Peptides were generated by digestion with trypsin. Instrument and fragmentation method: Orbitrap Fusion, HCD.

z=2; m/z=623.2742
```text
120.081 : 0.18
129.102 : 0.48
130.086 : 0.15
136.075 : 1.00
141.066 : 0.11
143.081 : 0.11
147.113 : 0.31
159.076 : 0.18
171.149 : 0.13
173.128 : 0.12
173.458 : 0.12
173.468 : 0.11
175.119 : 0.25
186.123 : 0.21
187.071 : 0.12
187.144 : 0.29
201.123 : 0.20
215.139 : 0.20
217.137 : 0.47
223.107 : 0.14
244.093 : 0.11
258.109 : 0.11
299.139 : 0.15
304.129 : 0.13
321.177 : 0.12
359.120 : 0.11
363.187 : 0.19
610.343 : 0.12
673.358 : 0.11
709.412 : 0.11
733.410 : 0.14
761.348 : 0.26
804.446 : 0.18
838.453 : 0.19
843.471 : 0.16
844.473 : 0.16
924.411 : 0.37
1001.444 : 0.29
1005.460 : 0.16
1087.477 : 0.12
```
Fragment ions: {"y1 +K": 147.11, "y3 +SS": 321.18, "y6 +NYY": 761.35, "y7 +Y": 924.41, "y8 +Y": 1087.48, "b2 +AS": 159.08, "y1-18": 129.10, "y1-17": 130.09, "b2-18": 141.07, "b3-18": 304.13, "imm. Y": 136.08}
Top candidate: ASYYNYYSSK
Confidence: very strong
Mods: none
Molecular formula: C58H76N12O19
Backbone bonds with an ion: 5 of 9
Precursor neutral mass: 1244.534 Da